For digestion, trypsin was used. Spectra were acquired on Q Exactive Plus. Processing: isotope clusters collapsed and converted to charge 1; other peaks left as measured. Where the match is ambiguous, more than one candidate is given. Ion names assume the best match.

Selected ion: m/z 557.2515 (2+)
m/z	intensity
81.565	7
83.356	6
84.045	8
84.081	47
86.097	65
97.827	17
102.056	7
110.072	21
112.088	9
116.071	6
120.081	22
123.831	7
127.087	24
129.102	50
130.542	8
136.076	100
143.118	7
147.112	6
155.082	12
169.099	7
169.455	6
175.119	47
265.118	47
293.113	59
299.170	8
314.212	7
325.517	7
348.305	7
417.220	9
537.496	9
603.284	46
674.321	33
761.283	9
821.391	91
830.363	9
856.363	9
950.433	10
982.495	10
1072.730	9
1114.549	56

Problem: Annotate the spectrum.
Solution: 175.119 = y1 +R, 417.220 = y4 +GGQ, 603.284 = y6 +GE, 674.321 = y7 +A, 821.391 = y8 +F, 950.433 = y9 +E, 293.113 = b2 +YE, 265.118 = a2, 84.045 = Imm-E-H2O, 102.056 = Imm-E, 112.088 = Imm-R-NH3, 120.081 = Imm-F, 136.076 = Imm-Y

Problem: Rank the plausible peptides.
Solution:
- YEFAGEGGQR	0.99

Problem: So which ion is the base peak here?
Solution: That's Imm-Y at m/z 136.076, in other words the immonium ion of tyrosine.

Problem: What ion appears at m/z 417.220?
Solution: The peak at m/z 417.220 comes from y4, that is, the last 4 residues (GGQR), charge 1+.

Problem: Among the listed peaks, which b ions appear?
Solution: b2.